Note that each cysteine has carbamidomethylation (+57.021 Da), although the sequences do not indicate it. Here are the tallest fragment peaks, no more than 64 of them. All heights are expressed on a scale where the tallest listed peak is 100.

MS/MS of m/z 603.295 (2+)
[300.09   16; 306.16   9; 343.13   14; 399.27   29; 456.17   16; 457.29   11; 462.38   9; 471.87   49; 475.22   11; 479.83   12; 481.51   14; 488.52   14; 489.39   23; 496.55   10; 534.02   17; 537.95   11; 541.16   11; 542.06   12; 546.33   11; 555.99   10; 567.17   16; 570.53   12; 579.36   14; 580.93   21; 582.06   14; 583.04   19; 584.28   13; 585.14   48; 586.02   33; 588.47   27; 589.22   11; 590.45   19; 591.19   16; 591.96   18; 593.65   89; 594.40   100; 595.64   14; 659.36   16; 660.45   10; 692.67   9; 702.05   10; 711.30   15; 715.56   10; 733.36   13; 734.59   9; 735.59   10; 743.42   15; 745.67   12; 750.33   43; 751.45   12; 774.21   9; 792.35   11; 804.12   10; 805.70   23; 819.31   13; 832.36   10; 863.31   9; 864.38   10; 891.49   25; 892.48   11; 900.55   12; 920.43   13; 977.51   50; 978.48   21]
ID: DLGGLDDTIMR [secure]
Formula: C49H84N14O19S | Theoretical neutral mass: 1204.5758 Da | Matched intensity: 27% | Cleavages seen: 5 of 10 | From protein: HECT-type E3 ubiquitin transferase (KP509_29G011900, A0A8T2R5R0) | Taxon: Ceratopteris richardii | Order taken from the database: D1-L2, D6-I9, M10-R11
Annotated peaks:
306.16: y2
343.13: b4
456.17: b5
489.39: y9(2+)
594.40: prec-18(2+)
750.33: y6
751.45: y6 isotope
863.31: y7
900.55: b9
920.43: y8
977.51: y9
978.48: y9 isotope

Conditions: Organism of origin: Ceratopteris richardii. Sample conditions: run type: fraction series; material: frond extract; extract: native extract, size exclusion chromatography. The proteins were cleaved with trypsin. Acquisition instrument: Orbitrap Fusion. MS2 resolution: low (0.5 m/z tolerance).